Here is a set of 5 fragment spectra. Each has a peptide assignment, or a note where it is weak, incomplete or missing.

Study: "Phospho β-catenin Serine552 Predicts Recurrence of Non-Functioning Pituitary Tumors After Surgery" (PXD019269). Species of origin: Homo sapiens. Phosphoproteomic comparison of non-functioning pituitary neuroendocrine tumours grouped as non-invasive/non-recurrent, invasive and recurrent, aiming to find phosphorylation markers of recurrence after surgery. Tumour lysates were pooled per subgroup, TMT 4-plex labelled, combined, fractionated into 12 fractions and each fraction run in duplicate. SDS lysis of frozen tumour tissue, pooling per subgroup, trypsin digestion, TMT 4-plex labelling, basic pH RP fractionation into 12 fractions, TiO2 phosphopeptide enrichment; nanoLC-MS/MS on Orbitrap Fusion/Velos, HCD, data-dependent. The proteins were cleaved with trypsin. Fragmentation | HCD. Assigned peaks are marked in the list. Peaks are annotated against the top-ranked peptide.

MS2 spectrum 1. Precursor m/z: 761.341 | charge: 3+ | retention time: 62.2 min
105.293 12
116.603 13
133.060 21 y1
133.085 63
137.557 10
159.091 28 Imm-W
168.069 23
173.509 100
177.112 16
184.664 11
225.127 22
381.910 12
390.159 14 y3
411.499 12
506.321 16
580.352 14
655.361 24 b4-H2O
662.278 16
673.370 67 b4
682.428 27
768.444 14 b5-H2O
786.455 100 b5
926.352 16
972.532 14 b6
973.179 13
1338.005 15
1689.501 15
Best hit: (+229.16)-DNLTLWTSDMQGDGEEQN (0.90)
Modifications: a TMT 6/10/11-plex tag on the N-terminus
Molecular formula: C91[13C]4H145N24[15N]O38S
Monoisotopic mass: 2281.0008 Da
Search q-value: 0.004
From protein: 14-3-3 protein epsilon (YWHAE, P62258)
Precursor neutral mass: 2281.001 Da

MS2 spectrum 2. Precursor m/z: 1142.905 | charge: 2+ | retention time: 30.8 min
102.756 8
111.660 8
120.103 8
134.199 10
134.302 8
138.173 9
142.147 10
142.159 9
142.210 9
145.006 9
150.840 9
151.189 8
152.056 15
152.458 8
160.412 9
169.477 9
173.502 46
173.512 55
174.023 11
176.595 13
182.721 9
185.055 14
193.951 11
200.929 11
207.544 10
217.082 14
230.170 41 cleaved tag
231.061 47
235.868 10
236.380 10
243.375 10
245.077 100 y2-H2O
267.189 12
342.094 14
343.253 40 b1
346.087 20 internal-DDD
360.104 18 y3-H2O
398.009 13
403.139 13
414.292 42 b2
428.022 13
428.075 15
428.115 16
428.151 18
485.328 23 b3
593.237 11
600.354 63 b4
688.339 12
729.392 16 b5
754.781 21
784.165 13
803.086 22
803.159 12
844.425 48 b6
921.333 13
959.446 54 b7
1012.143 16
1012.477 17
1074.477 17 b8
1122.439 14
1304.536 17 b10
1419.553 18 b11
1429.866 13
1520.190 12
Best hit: (+229.16)-LAADEDDDDDDEEDDDED (0.99)
Modifications: a TMT 6/10/11-plex tag on the N-terminus
Molecular formula: C84[13C]4H126N19[15N]O51
Monoisotopic mass: 2283.7985 Da
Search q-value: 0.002
From protein: Nucleophosmin (NPM1, P06748)
Precursor neutral mass: 2283.795 Da

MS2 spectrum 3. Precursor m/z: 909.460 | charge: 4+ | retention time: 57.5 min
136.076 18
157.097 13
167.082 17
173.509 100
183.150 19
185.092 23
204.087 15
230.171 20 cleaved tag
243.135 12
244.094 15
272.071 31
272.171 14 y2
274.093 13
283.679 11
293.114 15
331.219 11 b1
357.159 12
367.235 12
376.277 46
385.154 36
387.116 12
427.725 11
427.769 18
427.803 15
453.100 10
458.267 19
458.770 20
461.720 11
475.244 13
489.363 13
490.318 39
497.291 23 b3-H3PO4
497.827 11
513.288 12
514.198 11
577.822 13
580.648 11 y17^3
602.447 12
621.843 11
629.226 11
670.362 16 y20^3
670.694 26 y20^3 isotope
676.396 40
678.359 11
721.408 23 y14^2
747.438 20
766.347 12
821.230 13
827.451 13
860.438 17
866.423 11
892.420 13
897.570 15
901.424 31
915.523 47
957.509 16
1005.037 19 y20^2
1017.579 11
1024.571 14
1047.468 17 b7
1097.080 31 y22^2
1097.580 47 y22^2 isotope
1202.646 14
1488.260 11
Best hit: (+229.16)-TPS(+79.97)PPEEPSPLPSPTASPNHTLAPASPAPARPR with an M+1 precursor (0.65); alternatively (+229.16)-TPS(+79.97)PPEEPSPLPSPTASPN(+0.98)HTLAPASPAPARPR (0.20)
From protein: Amphiphysin (AMPH, P49418)
Precursor neutral mass: 3633.811 Da (M+1 peak)

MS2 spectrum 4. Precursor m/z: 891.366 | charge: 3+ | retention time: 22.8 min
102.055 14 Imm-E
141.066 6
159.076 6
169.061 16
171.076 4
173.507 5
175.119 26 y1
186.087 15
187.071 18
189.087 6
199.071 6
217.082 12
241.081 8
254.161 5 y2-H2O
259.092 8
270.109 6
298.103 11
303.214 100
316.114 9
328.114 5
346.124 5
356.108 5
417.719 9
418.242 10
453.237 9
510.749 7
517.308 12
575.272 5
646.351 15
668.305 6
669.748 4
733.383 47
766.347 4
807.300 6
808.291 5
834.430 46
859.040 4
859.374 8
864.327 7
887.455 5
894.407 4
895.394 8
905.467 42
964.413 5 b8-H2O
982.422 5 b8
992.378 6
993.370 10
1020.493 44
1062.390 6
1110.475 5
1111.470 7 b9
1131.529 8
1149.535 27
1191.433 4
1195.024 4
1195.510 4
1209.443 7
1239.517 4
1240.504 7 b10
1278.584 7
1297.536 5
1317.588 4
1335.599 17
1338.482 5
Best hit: VHDRSEEEEEEEEEEEEEQPR (0.50)
Precursor neutral mass: 2671.076 Da

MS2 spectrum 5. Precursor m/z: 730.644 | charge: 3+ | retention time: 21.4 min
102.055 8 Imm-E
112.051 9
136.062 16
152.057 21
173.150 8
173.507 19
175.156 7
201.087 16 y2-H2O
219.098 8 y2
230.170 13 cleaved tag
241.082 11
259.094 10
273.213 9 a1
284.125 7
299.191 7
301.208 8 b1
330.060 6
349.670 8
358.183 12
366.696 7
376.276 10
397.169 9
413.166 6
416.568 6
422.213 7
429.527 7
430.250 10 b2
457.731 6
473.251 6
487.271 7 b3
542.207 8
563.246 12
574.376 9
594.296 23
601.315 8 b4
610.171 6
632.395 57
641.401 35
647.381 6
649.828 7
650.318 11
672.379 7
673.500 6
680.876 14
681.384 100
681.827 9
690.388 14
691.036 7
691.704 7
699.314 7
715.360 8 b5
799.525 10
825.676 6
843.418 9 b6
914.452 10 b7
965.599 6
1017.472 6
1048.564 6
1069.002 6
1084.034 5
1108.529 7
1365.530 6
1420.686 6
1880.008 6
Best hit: (+229.16)-AEGNNQAPGEEEEEEEEA (0.90)
Modifications: a TMT 6/10/11-plex tag on the N-terminus
Molecular formula: C84[13C]4H133N22[15N]O42
Monoisotopic mass: 2188.9083 Da
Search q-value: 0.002
From protein: Chromogranin-A (CHGA, P10645)
Precursor neutral mass: 2188.910 Da